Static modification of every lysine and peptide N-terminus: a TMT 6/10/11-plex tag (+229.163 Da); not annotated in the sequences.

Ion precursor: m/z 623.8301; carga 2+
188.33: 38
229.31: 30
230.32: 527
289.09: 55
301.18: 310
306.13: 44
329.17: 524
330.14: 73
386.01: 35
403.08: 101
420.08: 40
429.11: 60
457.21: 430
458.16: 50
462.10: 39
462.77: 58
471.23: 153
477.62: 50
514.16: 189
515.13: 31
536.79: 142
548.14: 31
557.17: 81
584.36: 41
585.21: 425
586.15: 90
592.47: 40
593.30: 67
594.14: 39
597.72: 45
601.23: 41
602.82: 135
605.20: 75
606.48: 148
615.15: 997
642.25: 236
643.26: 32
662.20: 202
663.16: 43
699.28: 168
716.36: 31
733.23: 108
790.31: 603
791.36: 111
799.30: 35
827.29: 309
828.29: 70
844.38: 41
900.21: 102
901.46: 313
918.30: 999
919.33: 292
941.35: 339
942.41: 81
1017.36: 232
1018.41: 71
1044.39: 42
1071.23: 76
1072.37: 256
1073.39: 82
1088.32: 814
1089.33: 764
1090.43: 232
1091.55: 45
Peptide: VQGAGGQNMR
Match confidence: 99%
Mods: only the fixed ones
Calculated mass: 1245.6451 Da
Error: +0.4 ppm
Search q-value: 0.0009
Species: Homo sapiens
Precursor neutral mass: 1245.646 Da
Residues the ladder does not order: none
Fragment ions:
mz,ion
289.09,y2-NH3
301.18,a1
306.13,y2
329.17,b1
403.08,y3-NH3
420.08,y3
429.11,a2
457.21,b2
458.16,b2 isotope
514.16,b3
515.13,b3 isotope
548.14,y4
557.17,a4
585.21,b4
586.15,b4 isotope
605.20,y5
615.15,precursor-H2O^2+
642.25,b5
643.26,b5 isotope
662.20,y6
663.16,y6 isotope
699.28,b6
733.23,y7
790.31,y8
791.36,y8 isotope
799.30,a7
827.29,b7
828.29,b7 isotope
918.30,y9
919.33,y9 isotope
941.35,b8
942.41,b8 isotope
1044.39,a9
1072.37,b9
1073.39,b9 isotope

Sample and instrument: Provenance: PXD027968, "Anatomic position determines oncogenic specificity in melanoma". The biological material was derived from Homo sapiens. Sample conditions: strain: WM3918; material: melanoma cells; genotype: CRKL overexpression; extract: anti-V5 immunoprecipitation; multiplexed groups: V5-tagged CRKL bait (6 replicates) and untagged CRKL control (5 replicates). Protein digestion was performed with trypsin. The instrument in this experiment was Orbitrap Fusion Lumos; ions were fragmented by CID. MS2 resolution: low (0.5 m/z tolerance).